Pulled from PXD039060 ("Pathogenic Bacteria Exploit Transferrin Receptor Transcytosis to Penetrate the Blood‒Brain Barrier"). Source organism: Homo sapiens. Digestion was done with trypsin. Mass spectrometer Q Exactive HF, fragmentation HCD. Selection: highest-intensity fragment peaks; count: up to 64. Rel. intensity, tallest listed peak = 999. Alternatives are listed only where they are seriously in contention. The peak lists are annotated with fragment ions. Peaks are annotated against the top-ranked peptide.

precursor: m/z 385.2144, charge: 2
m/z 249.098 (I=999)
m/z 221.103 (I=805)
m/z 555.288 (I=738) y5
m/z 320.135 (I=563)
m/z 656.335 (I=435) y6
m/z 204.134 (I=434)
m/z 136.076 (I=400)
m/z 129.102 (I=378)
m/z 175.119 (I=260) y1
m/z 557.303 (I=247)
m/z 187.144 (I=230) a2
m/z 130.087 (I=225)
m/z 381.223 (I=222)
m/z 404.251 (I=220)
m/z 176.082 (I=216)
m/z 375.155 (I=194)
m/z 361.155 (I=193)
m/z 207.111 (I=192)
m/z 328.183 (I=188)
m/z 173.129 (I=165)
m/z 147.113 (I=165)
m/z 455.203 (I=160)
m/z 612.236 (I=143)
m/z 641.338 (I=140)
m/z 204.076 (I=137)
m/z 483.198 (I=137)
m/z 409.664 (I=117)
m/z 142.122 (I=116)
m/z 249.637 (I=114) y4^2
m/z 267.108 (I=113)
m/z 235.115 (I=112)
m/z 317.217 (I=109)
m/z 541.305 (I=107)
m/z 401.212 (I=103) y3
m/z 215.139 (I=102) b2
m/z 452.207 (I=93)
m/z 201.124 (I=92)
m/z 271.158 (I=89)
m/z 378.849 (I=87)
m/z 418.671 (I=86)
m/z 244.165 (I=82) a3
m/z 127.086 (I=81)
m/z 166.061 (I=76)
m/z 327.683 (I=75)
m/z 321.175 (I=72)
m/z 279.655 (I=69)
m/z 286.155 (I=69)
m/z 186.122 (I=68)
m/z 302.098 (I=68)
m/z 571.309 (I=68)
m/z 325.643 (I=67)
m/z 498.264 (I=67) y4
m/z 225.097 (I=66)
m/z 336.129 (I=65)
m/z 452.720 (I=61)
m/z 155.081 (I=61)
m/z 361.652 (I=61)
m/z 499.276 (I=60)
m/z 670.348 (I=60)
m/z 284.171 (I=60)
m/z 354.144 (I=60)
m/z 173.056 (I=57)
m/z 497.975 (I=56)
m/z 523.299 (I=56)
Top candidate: ITGPPER (95%)
Molecular formula: C33H56N10O11; Calculated mass: 768.4130 Da; Mass error: +1.6 ppm; Bonds covered: 5 of 6; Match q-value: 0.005; Protein's organism: Homo sapiens; Neutral mass: 768.414 Da; Residues the ladder does not order: P5-E6